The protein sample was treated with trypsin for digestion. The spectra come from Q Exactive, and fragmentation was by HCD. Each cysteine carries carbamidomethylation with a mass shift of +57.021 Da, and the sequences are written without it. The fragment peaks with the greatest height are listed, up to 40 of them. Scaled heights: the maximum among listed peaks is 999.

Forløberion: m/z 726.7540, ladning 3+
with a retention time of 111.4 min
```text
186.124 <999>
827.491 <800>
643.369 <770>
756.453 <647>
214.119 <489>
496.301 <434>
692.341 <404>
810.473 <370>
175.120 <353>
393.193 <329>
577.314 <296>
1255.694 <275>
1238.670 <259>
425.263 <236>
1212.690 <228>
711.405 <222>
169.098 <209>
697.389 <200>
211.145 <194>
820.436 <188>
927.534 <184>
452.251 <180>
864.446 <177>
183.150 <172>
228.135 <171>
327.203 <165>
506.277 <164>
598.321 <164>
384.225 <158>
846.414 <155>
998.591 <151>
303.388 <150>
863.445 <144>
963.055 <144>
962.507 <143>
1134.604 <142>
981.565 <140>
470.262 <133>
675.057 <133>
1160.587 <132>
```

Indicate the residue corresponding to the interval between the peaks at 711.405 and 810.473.
Taking the difference yields 99.068, in agreement with valine (V), residue mass 99.068.

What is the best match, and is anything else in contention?
LPASTIQVIGAEK[+43.0058]ALFAHLR
Posterior probability: 90%

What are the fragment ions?
169.10,internal PA
175.12,y1
183.15,a2
211.15,b2
228.14,internal QV
425.26,y3
452.25,b5-H2O
470.26,b5
496.30,y4
598.32,internal PASTIQ
643.37,y5
711.41,b7
756.45,y6
810.47,b8
827.49,y7
981.57,y8-NH3
998.59,y8
1238.67,y11-NH3
1255.69,y11

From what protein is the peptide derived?
Nucleolar protein 56 (HNP90_001688, A0A7J9PI47), residues 279 to 298; it is shared, with other genes numbering 10.

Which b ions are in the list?
b2, b5, b7 and b8.

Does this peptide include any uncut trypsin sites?
None present.

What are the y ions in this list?
y1, y3, y4, y5, y6, y7, y8 and y11.